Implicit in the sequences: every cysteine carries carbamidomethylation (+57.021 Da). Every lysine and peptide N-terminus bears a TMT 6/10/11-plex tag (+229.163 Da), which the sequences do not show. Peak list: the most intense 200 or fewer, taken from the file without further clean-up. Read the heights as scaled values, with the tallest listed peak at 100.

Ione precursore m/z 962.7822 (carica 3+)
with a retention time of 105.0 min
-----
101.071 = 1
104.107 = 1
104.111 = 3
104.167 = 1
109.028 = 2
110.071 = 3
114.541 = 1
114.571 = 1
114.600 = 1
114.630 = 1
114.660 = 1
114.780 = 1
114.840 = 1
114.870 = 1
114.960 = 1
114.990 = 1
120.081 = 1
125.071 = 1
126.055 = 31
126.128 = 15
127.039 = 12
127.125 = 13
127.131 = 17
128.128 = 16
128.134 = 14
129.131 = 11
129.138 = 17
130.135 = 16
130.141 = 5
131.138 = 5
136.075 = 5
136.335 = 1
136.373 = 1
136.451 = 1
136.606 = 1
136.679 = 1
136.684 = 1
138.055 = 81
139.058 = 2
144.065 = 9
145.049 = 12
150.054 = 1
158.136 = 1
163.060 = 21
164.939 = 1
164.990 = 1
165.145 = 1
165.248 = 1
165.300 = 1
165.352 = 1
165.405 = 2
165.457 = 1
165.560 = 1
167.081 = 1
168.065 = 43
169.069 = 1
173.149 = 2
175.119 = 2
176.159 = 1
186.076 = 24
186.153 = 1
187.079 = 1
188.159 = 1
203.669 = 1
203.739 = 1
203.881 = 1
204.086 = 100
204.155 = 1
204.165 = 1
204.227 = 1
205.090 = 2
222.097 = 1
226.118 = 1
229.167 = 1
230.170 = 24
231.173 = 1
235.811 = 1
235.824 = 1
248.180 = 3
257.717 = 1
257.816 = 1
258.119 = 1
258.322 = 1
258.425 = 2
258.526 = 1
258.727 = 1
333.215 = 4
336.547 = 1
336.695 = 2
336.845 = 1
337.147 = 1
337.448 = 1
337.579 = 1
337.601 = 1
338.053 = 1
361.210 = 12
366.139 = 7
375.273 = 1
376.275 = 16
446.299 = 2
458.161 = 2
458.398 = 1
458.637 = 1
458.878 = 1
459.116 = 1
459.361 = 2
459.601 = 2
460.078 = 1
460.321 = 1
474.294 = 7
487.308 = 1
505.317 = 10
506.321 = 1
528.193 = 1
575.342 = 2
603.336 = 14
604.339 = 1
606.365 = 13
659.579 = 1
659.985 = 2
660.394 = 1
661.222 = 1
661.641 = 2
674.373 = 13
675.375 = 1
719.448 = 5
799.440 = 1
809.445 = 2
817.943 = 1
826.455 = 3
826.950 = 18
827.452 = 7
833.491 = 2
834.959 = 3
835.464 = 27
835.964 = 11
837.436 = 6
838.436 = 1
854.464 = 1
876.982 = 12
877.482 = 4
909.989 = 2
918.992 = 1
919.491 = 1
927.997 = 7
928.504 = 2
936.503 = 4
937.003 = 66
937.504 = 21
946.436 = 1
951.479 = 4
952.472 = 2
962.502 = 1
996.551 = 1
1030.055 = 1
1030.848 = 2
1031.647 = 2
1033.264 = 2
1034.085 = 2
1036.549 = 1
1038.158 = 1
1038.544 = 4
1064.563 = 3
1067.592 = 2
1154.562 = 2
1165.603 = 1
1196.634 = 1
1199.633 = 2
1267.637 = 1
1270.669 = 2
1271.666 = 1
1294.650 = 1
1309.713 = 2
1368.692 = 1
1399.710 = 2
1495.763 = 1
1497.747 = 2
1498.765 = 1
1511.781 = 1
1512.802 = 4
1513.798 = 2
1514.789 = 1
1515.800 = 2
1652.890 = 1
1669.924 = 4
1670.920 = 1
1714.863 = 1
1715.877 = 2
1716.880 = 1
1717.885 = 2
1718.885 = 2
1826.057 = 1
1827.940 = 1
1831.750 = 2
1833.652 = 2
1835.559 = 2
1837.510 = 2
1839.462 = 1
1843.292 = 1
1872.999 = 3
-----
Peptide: MLEAYN[Glycan:HexNAc2Hex5]LTEK, probable, 90%
Molecular formula: C115[13C]8H202N16[15N]2O57S; Mass error: -5.0 ppm; Protein: Collagen alpha-1(XII) chain (Col12a1, Q60847); Stretches of unproven order: none
Explained peaks: reporter 126.13 | reporter 127.13 | reporter 127.13 | reporter 128.13 | reporter 128.13 | reporter 129.13 | reporter 129.14 | reporter 130.14 | reporter 130.14 | reporter 131.14 | imm. Y 136.08 | HexNAc fragment oxonium 138.06 | HexNAc fragment oxonium M+1 139.06 | HexNAc fragment oxonium 144.07 | HexNAc-2H2O oxonium 168.07 | HexNAc-2H2O oxonium M+1 169.07 | HexNAc-H2O oxonium 186.08 | HexNAc-H2O oxonium M+1 187.08 | HexNAc oxonium 204.09 | tag ion 230.17 | tag ion M+1 231.17 | a1+ 333.22 | b1+ 361.21 | HexHexNAc oxonium 366.14 | y1+ 376.28 | a2+ 446.30 | b2+ 474.29 | y2-H2O+ 487.31 | y2+ 505.32 | y2+ M+1 506.32 | a3+ 575.34 | b3+ 603.34 | b3+ M+1 604.34 | y3+ 606.37 | b4+ 674.37 | b4+ M+1 675.38 | y4+ 719.45 | a5+ 809.45 | y5+ 833.49 | Y0++ 835.46 | Y0++ M+1 835.96 | b5+ 837.44 | b5+ M+1 838.44 | Y1++ 937.00 | Y1++ M+1 937.50 | b6+ 951.48 | y6+ 996.55 | Y2++ 1038.54 | b7+ 1064.56 | y7+ 1067.59 | b8+ 1165.60 | y8+ 1196.63 | y9+ 1309.71 | Y0+ 1669.92 | Y0+ M+1 1670.92 | Y1+ 1873.00

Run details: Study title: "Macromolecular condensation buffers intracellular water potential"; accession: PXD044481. organism=Mus musculus. Lysis in urea, Lys-C/trypsin digestion, TMT10plex labelling, pooled, basic pH reverse-phase fractionation into 18 fractions, nanoLC-MS/MS on Q Exactive Plus, data-dependent acquisition. Experimental condition: material: primary lung fibroblasts; tmt channels: control, hypoosmotic, hyperosmotic, low temperature, high temperature (duplicates) mixed in one run. Proteins were digested with trypsin. Fragmentation mode: HCD.